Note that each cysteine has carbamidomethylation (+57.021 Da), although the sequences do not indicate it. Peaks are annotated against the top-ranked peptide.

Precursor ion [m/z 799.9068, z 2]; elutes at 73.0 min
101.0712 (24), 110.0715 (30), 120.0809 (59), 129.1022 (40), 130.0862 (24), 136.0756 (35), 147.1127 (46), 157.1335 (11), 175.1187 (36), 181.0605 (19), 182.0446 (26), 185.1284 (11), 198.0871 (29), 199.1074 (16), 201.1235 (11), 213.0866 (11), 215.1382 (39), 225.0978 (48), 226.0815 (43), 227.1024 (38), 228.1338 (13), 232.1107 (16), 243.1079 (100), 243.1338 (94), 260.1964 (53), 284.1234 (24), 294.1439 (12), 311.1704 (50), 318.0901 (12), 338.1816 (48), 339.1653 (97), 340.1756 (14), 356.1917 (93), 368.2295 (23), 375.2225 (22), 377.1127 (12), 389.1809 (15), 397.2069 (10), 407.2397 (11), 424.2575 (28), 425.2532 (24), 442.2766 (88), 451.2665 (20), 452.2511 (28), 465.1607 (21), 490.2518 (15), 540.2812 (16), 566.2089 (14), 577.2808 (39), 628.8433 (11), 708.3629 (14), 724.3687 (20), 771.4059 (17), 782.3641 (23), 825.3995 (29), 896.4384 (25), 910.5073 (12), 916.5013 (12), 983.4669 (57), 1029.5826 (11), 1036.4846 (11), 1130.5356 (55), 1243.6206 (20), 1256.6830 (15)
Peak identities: 243.1079 (b2), 339.1653 (b3-17), 356.1917 (b3), 120.0809 (imm(F)), 983.4669 (y9), 1130.5356 (y10), 260.1964 (y2), 225.0978 (b2-18), 338.1816 (b3-18), 147.1127 (y1), 226.0815 (b2-17), 129.1022 (y1-18), 577.2808 (y5), 825.3995 (y7), 452.2511 (b4-17), 896.4384 (y8), 101.0712 (a1), 130.0862 (y1-17), 375.2225 (y3), 465.1607 (FSDD internal), 451.2665 (b4-18), 1243.6206 (y11), 490.2518 (y4), 228.1338 (NL internal), 318.0901 (SDD internal)
Ranking:
1) QNLLFSATFSDDIK (prob. 99%)
Modifications: none; Elemental formula: C72H111N17O24; Mass error: +0.2 ppm; Matched intensity: 53%; Neutral mass: 1597.799 Da

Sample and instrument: The enzyme used for digestion was trypsin. Run on Q Exactive HF, fragmented with HCD.